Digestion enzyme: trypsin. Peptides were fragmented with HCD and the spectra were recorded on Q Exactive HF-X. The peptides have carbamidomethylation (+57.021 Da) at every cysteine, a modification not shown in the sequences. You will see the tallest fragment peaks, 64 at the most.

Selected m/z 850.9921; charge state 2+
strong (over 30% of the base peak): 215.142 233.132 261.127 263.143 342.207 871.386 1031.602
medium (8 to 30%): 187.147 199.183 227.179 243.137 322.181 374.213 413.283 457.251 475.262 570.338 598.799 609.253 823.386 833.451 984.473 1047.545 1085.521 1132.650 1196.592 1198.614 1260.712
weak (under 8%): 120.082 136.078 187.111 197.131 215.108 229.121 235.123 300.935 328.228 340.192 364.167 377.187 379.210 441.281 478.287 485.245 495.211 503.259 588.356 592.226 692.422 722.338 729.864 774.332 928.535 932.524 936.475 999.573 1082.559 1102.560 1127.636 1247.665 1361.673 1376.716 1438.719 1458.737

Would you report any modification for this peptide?
Negative.

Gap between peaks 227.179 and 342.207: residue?
A gap of 115.028 fits aspartate (D), residue mass 115.027.

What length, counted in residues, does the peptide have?
15 amino acid residues.

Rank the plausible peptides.
LLDVQTPELTIVFGR - confident

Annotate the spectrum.
  1031.602 y9
  342.207 b3
  1132.650 y10
  1260.712 y11
  199.183 a2
  227.179 b2
  413.283 a4
  120.082 Imm-F
  441.281 b4
  379.210 y3
  478.287 y4
  692.422 y6

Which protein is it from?
DEAD-box ATP-dependent RNA helicase CshA (cshA, A0AAW8RAM1, Carnobacterium divergens), residues 238 to 252; number of other genes with the same peptide: 1.